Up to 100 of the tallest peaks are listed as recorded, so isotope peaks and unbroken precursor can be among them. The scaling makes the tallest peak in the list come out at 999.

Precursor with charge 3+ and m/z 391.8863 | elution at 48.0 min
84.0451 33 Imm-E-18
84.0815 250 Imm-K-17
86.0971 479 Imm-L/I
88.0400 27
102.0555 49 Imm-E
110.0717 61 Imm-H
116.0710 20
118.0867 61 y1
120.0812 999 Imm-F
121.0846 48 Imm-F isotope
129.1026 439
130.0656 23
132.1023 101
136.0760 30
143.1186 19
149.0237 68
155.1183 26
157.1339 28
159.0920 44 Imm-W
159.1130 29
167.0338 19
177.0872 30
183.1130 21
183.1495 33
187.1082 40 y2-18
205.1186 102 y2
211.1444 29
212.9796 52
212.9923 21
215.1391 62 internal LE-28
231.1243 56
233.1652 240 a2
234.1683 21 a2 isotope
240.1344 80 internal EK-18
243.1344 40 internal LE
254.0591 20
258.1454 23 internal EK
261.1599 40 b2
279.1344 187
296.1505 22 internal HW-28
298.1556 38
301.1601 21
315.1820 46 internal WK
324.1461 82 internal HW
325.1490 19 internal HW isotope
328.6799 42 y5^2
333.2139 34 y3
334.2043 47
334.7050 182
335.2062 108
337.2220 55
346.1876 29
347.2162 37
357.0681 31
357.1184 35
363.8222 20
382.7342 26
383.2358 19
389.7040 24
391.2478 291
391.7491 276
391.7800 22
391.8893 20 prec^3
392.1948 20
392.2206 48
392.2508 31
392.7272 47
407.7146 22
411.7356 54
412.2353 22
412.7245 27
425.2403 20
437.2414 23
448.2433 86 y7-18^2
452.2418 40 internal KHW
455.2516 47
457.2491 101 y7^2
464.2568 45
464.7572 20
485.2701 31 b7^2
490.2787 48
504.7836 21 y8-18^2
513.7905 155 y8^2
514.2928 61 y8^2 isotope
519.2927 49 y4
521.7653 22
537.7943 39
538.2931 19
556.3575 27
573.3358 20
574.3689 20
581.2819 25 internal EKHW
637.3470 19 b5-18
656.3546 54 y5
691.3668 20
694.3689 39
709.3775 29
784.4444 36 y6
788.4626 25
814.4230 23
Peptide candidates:
1. FLEKHWKSV (99%)
PTMs: none; Mass error: +2.4 ppm; Matched intensity: 52%; Cleavages seen: 8 of 8

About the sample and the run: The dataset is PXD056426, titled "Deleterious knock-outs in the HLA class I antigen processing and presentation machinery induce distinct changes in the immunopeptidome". The biological material was derived from Homo sapiens. Sample details: strain: HAP1; material: cultured cells; extract: HLA class I immunopeptides (W6/32 immunoprecipitation). No protease was used to prepare these peptides. The mass spectrometer used was Q Exactive HF, with HCD as the fragmentation method.